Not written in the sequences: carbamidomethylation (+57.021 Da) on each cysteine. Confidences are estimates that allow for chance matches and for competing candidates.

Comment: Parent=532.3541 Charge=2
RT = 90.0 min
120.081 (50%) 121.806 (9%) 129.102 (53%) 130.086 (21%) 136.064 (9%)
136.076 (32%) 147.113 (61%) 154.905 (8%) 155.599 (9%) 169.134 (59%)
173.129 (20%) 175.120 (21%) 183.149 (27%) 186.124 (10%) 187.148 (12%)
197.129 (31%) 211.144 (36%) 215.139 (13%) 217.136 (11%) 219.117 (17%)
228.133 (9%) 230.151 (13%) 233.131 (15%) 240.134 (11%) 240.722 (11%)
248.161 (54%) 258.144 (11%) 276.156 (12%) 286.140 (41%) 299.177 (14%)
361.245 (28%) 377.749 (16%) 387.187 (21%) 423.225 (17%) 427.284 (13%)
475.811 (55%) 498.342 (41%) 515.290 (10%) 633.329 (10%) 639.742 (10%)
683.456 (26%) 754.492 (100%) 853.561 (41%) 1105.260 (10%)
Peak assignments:
ion	m/z
y1 +R	175.120
y4 +PLL	498.342
y6 +GK	683.456
y7 +A	754.492
y7^2+	377.749
y8 +V	853.561
y8^2+	427.284
y9^2+ +P	475.811
b2 +LP	211.144
a2	183.149
int VAG	228.133
First choice: LPVAGKPLLR - confident, 99%
Bond coverage: 6 of 9
Protein: phosphoenolpyruvate mutase (pepM, Q1LMD9)
Residues: 330-339
Protein's organism: Cupriavidus metallidurans
Observed mass: 1062.694 Da
Order not fixed by the main ion series: G5-K6, P7-L9

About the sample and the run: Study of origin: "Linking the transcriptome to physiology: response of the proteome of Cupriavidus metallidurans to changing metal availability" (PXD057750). Biological source: Cupriavidus metallidurans CH34. Experimental condition: medium: Tris-buffered mineral salt medium with sodium gluconate. The digesting enzyme was trypsin. Acquired on Orbitrap Exploris 480 with HCD.